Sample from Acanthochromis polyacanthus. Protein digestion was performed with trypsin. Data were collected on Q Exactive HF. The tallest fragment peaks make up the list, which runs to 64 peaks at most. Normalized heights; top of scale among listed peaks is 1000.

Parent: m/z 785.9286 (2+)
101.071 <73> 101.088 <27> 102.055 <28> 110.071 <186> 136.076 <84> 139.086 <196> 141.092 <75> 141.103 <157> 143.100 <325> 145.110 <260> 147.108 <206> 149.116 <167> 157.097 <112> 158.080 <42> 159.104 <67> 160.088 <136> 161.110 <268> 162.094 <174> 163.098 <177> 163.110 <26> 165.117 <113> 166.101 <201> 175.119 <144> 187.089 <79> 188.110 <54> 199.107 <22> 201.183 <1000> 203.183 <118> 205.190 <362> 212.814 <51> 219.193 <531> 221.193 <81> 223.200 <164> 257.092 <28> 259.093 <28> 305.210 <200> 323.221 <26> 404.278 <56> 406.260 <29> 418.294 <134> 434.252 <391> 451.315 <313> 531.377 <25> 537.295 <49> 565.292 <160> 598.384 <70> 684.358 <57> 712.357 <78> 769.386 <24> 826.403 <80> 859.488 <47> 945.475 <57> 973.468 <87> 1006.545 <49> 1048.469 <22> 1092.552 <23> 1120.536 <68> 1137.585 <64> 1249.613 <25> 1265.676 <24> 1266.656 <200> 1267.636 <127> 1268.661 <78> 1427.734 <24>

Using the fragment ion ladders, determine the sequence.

The precursor ion (m/z 785.9286, charge 2+) has a neutral mass of 1569.843 Da.

Here is the y series, read from the C-terminus and starting from water plus a proton (19.018):
y1 451.315: +432.297 = K(+304.21)
y2 598.384: +147.069 = F
y? 859.488: +261.104 = maybe F + N; order not shown
y? 1006.545: +147.057 = F
y? 1137.585: +131.040 = M
Last y ion to whole peptide (MH+): 433.26 = E with the terminal +304.21

b-ion series, N-terminus onward, starting at 1.007 (a proton):
b1 434.252: +433.245 = E with the terminal +304.21
b2 565.292: +131.040 = M
b3 712.357: +147.065 = F
b4 769.386: +57.029 = G
b5 826.403: +57.017 = G
b6 973.468: +147.065 = F
b7 1120.536: +147.068 = F
From the last b ion to the whole peptide (MH+, less water): 432.30 = K(+304.21)

Sequence matched: (+304.21)-EMFGGFFK(+304.21) (theoretical mass 1569.847 Da).

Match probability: 0.99
Labelled peaks: {"451.315": "y1", "598.384": "y2", "859.488": "y5", "1006.545": "y6", "1137.585": "y7", "434.252": "b1", "565.292": "b2", "712.357": "b3", "769.386": "b4", "826.403": "b5", "973.468": "b6", "1120.536": "b7", "406.260": "a1", "537.295": "a2", "684.358": "a3", "945.475": "a6", "102.055": "Imm-E", "305.210": "intact tag"}